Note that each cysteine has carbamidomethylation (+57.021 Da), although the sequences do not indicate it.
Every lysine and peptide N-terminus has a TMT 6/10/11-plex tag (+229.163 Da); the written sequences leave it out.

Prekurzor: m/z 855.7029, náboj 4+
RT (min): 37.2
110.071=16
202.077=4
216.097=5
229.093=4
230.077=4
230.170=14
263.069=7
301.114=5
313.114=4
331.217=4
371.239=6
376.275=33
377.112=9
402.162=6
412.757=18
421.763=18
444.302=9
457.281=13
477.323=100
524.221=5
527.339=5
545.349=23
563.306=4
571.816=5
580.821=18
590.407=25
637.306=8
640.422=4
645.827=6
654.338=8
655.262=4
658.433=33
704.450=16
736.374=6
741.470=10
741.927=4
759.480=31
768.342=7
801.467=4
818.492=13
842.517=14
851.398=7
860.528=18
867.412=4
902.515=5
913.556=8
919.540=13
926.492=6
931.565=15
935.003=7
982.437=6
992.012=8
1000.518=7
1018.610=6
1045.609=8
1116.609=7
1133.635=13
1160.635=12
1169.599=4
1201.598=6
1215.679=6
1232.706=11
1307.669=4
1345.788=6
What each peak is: nothing assigned
Peptide call: none found
Observed mass: 3418.782 Da

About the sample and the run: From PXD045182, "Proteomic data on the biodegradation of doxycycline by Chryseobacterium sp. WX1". Species: Chryseobacterium sp. P567. Conditions of this sample: strain: WX1; material: cells; time: 24 h; medium: doxycycline degradation medium. For digestion, trypsin was used. For these measurements the instrument was Orbitrap Exploris 480 and fragmentation was done by HCD.